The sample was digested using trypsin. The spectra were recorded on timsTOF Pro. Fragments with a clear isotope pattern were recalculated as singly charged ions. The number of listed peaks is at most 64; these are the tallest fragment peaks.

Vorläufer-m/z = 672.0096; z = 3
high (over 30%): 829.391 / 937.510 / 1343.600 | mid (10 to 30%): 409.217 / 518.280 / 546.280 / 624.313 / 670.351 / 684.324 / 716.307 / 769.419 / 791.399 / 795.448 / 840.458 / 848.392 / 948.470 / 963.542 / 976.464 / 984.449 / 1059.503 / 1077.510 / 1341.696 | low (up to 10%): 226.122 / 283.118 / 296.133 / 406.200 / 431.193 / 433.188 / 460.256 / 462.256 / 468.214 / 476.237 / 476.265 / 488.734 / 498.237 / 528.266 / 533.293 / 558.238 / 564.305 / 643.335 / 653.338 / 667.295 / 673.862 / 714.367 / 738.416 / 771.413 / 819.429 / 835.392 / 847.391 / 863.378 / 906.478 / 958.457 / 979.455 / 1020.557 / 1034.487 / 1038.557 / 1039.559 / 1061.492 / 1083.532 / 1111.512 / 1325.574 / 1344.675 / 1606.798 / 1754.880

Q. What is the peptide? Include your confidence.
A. LASHHPADFTPAVHASLDK
Confidence in the match: near certain
Other possibilities: none

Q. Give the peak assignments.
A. internal-ASH = 296.133; b8-H2O++ = 406.200; b4 = 409.217; internal-PADF = 431.193; y9-H2O++ = 460.256; y4 = 462.256; internal-PAVHA = 476.265; b9++ = 488.734; a5 = 518.280; b5-H2O = 528.266; y5 = 533.293; b5 = 546.280; b6 = 643.335; y6 = 670.351; b7 = 714.367; y7 = 769.419; b8 = 829.391; y8 = 840.458; y9 = 937.510; a9 = 948.470; b9-H2O = 958.457; b9 = 976.464; y10 = 1038.557; b10-H2O = 1059.503; b10 = 1077.510; b13 = 1344.675

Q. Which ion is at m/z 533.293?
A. Peak m/z 533.293 -> y5: the last 5 residues (ASLDK), charge 1+.